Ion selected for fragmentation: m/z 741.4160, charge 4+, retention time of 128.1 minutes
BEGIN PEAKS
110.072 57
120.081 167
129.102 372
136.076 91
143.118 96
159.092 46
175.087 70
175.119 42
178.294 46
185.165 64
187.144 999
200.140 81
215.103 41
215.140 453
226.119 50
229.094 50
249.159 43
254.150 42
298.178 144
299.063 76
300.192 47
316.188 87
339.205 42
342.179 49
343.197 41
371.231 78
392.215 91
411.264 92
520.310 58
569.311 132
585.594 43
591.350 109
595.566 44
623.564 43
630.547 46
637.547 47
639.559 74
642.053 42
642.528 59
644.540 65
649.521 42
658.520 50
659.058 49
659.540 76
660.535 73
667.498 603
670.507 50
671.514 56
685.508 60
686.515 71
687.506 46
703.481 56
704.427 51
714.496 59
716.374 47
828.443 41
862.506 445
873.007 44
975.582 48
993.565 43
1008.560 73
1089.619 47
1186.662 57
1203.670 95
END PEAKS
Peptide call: TLTIVDTGIGM(ox)TKADLINNLGTIAKSGTK
Confidence in the match: 0.45
Competing matches: TLTLVDTGIGM(ox)TKADLINNLGTIAKSGTK [0.45]
I/L variants: identical fragment masses.
Observed mass: 2961.635 Da
Marked peaks under the best match: 129.102 y1-H2O, 187.144 a2, 200.140 internal-KA, 215.103 internal-VD, 215.140 b2, 229.094 internal-NN, 298.178 b3-H2O, 316.188 b3, 342.179 internal-INN, 343.197 internal-GTIA, 392.215 y4, 411.264 b4-H2O, 520.310 y5, 591.350 y6, 704.427 y7, 862.506 y9, 975.582 y10, 1089.619 y11, 1186.662 b23 2+, 1203.670 y12

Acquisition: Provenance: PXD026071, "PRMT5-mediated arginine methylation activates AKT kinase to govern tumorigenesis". Source organism: Homo sapiens. Conditions of this sample: strain: HEK293T; material: cells; genotype: HA-AKT1 overexpression; time: 48 h post transfection; extract: HA immunoprecipitation, AKT1 gel band. Digestion was done with trypsin. Instrument: Orbitrap Fusion Lumos (fragmentation by HCD).